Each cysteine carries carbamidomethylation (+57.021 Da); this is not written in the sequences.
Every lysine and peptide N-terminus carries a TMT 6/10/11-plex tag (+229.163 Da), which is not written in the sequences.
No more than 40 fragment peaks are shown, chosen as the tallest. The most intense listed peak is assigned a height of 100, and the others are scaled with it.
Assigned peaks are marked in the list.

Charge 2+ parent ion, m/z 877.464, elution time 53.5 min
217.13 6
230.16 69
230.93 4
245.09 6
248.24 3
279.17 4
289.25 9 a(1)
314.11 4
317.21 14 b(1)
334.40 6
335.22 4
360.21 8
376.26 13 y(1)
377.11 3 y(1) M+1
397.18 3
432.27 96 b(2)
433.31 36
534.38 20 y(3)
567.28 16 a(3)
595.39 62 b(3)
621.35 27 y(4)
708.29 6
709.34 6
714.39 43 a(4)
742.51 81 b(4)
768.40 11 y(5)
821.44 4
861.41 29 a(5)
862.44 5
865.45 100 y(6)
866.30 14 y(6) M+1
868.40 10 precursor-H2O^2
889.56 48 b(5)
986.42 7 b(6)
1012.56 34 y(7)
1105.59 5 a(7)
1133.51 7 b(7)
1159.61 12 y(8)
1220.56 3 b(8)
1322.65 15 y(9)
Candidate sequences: {"SDYFFPFSTGK": "99%"}
PTMs: only the fixed ones | Elemental formula: C79[13C]8H122N14[15N]2O22 | Intensity explained: 80% | Backbone bonds with an ion: 9 of 10 | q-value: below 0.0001 | Order taken from the database: T9-G10

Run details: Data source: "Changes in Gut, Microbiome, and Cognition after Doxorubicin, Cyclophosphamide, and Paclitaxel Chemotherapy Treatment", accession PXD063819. Derived from Mus musculus. Mice were treated with chemotherapy (doxorubicin, cyclophosphamide and paclitaxel) to relate intestinal inflammation, gut microbiome changes and cognitive changes. Proteins were quantified in one TMT multiplex combining treated and control samples, split into basic-pH super-fractions. Digestion: trypsin. The mass spectrometer used for acquisition was Orbitrap Eclipse. Fragment masses are of low resolution, good to about 0.5 m/z.